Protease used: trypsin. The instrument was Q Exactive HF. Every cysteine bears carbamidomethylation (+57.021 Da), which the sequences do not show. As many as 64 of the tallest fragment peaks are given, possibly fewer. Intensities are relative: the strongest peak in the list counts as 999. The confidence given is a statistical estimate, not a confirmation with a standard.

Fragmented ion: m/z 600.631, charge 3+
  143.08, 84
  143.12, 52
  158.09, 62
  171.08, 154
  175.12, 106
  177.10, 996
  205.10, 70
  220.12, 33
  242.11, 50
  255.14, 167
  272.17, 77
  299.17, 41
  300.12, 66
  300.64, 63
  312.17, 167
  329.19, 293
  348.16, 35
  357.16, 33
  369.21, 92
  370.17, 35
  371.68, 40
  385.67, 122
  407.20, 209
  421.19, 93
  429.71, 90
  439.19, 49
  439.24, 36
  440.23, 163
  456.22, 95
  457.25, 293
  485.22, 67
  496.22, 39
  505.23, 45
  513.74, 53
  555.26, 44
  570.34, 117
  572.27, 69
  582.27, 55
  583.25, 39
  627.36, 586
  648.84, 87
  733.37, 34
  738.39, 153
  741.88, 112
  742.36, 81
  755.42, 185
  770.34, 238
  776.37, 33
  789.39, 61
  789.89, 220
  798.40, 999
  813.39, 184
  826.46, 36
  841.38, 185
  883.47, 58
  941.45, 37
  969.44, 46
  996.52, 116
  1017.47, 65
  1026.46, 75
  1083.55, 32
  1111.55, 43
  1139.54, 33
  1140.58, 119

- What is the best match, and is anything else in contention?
  - GFP[+15.9949]GERGSP[+15.9949]GAQGLQGPR (0.90)

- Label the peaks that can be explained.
  175.12 y1+ | 272.17 y2+ | 329.19 y3+ | 457.25 y4+ | 570.34 y5+ | 627.36 y6+ | 755.42 y7+ | 826.46 y8+ | 883.47 y9+ | 996.52 y10+ | 1083.55 y11+ | 1140.58 y12+ | 648.84 y13++ | 741.88 y15++ | 798.40 y16++ | 205.10 b2+ | 813.39 b17++ | 158.09 y1-NH3+ | 255.14 y2-NH3+ | 312.17 y3-NH3+ | 440.23 y4-NH3+ | 738.39 y7-NH3+ | 733.37 y15-NH3++ | 789.39 y16-H2O++ | 789.89 y16-NH3++ | 177.10 a2+ | 143.08 internal P[+15.9949]G-CO | 171.08 internal P[+15.9949]G | 242.11 internal P[+15.9949]GA | 299.17 internal QGL | 300.12 internal P[+15.9949]GE | 370.17 internal P[+15.9949]GAQ | 456.22 internal P[+15.9949]GER

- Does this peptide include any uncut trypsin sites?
  1, C-terminal to R6.

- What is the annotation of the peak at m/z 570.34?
  The ion observed at m/z 570.34 is y5+. It represents the last 5 residues (LQGPR), charge 1+.

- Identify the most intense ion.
  m/z 798.40 is identified as y16++, representing the last 16 residues (PGERGSPGAQGLQGPR), charge 2+.